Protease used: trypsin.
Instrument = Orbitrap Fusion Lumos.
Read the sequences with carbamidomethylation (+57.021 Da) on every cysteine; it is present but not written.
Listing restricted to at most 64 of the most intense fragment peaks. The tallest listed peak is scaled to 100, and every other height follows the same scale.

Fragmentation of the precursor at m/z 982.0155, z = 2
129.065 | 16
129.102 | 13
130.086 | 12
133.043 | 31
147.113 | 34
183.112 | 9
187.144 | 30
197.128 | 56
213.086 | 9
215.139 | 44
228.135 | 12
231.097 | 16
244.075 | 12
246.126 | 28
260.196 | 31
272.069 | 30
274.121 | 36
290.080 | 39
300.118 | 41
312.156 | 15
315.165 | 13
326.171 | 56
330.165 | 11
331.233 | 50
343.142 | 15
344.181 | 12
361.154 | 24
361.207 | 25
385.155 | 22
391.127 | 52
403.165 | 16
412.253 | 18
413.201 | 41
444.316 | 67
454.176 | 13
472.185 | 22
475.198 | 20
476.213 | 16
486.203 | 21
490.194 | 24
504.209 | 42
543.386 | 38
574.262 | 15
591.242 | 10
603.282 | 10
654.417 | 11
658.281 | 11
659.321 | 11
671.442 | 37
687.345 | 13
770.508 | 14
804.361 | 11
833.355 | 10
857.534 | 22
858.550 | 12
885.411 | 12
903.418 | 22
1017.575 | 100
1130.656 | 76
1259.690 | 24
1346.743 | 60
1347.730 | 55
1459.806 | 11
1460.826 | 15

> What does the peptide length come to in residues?
Its length is 17 residues.

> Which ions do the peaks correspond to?
147.113 [y1], 260.196 [y2], 331.233 [y3], 444.316 [y4], 543.386 [y5], 671.442 [y6], 770.508 [y7], 857.534 [y8], 1017.575 [y9], 1130.656 [y10], 1259.690 [y11], 1346.743 [y12], 1459.806 [y13], 215.139 [b2], 344.181 [b3], 504.209 [b4], 833.355 [b7], 129.102 [y1-H2O], 130.086 [y1-NH3], 654.417 [y6-NH3], 197.128 [b2-H2O], 326.171 [b3-H2O], 486.203 [b4-H2O], 187.144 [a2], 476.213 [a4], 213.086 [internal TE-H2O], 228.135 [internal VQ], 231.097 [internal TE], 246.126 [internal CL-CO], 272.069 [internal EC-H2O], 274.121 [internal CL], 290.080 [internal EC], 312.156 [internal LSE-H2O], 315.165 [internal SVQ], 330.165 [internal LSE], 343.142 [internal CLS-H2O], 361.154 [internal CLS], 385.155 [internal ECL-H2O], 391.127 [internal TEC], 403.165 [internal ECL], 412.253 [internal QVLA], 475.198 [internal CSVQ], 490.194 [internal ECLS], 133.043 [imm. C(cam)]

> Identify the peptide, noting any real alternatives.
ITECLSELCSVQVLALK (firm)

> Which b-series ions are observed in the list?
b2, b3, b4 and b7.

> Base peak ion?
The annotation at m/z 1017.575 is y9, which stands for the last 9 residues (CSVQVLALK), charge 1+.